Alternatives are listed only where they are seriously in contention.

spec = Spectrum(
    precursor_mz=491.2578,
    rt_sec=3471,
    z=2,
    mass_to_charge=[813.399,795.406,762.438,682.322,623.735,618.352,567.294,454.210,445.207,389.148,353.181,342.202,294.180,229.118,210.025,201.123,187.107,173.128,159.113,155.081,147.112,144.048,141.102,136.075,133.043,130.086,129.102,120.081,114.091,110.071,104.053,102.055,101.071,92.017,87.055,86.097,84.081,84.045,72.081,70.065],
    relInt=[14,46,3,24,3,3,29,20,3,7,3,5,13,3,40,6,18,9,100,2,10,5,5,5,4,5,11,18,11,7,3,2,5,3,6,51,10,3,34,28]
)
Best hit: SVLDLC[+57.0215]FK
Confidence: 99%
PTMs: carbamidomethylation on C6
Molecular formula: C44H72N10O13S
Explained intensity: 72%
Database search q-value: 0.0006
Order not fixed by the main ion series: S1-V2
Fragment assignments:
159.113 → a(2)
86.097 → Imm-L/I
795.406 → y(6)
72.081 → Imm-V
567.294 → y(4)
682.322 → y(5)
454.210 → y(3)
187.107 → b(2)
120.081 → Imm-F
294.180 → y(2)
129.102 → y(1)-H2O
84.081 → Imm-K-NH3
147.112 → y(1)
389.148 → int DLC[+57.0215]
201.123 → int LD-CO
342.202 → int LDL
130.086 → y(1)-NH3
133.043 → Imm-C(cam)
229.118 → int LD

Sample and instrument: Sample source (organism): Schistosoma mansoni. For digestion, trypsin was used. These spectra were measured on Q Exactive HF.